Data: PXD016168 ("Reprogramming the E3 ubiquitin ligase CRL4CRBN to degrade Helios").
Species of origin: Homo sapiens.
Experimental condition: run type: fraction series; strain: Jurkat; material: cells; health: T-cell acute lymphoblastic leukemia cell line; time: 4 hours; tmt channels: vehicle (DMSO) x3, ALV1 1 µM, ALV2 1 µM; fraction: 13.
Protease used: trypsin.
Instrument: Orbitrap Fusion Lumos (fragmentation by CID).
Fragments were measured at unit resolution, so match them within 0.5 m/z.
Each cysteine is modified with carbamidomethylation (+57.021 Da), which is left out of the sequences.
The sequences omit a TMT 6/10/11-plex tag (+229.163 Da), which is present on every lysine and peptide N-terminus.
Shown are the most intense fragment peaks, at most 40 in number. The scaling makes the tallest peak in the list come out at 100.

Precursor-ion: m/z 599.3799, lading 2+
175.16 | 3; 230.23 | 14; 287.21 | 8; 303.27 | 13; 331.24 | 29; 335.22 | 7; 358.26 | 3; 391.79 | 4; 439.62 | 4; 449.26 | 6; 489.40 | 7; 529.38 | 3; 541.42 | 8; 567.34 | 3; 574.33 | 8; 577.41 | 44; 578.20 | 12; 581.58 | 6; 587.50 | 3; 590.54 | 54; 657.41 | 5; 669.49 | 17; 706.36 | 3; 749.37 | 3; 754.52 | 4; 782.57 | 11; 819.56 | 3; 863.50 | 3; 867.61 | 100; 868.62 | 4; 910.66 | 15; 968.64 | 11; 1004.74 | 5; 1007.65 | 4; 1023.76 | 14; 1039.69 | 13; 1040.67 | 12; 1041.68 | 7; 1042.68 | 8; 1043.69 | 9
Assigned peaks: y1 +R at 175.16; y4 +LQL at 529.38; y5 +Q at 657.41; y7 +PI at 867.61; b1 +T at 331.24; b3 +PI at 541.42; b4 +Q at 669.49; b5 +L at 782.57; b6 +Q at 910.66; b7 +L at 1023.76; a1 at 303.27; a5 at 754.52; precursor-18(2+) at 590.54; y7 M+1 at 868.62
Likeliest peptide: TPIQLQLR
Reliability: almost certain
Formula: C51[13C]4H97N14[15N]O14; Error: +0.7 ppm; Taxon: Homo sapiens